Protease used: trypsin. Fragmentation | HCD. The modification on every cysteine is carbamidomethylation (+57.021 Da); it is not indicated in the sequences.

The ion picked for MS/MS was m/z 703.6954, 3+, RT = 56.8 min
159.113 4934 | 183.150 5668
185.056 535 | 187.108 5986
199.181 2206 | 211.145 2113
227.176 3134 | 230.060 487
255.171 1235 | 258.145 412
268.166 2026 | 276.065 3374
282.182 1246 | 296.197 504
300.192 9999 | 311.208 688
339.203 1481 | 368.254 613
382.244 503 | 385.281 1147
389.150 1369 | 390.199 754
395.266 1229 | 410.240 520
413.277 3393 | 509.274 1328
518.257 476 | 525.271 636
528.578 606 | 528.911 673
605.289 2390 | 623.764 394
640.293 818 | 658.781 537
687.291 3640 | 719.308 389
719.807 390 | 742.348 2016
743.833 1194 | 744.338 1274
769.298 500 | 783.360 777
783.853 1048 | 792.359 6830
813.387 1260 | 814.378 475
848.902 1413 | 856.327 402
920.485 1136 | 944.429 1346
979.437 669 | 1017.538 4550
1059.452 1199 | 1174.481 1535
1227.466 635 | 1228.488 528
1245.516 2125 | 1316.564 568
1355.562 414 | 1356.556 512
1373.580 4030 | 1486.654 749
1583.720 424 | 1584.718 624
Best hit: SVLLLPIGAADDMAHSQNEK (0.99)
Formula: C90H149N25O31S
Monoisotopic mass: 2108.0572 Da
Mass error: +3.4 ppm
Cleavages seen: 16 of 19
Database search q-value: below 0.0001
Neutral mass: 2108.064 Da
Residues the ladder does not order: S1-V2, N18-K20
Peak annotations:
ion	m/z
a2	159.113
internal LP-CO	183.150
b2	187.108
internal LL-CO	199.181
internal LP	211.145
internal LL	227.176
y2-H2O	258.145
internal PIG	268.166
b3-H2O	282.182
b3	300.192
internal PIGA	339.203
a4	385.281
y3	390.199
b4-H2O	395.266
internal PIGAA	410.240
b4	413.277
y4	518.257
internal PIGAAD	525.271
y5	605.289
y12^2	658.781
y13^2	687.291
y6	742.348
y14^2	743.833
y14^2+i	744.338
y15-H2O^2	783.360
y15-NH3^2	783.853
y15^2	792.359
y7	813.387
y16^2	848.902
y8	944.429
y9	1059.452
y10	1174.481
y11-NH3	1228.488
y11	1245.516
y12	1316.564
y13-H2O	1355.562
y13-NH3	1356.556
y13	1373.580
y14	1486.654
y15	1583.720
y15+i	1584.718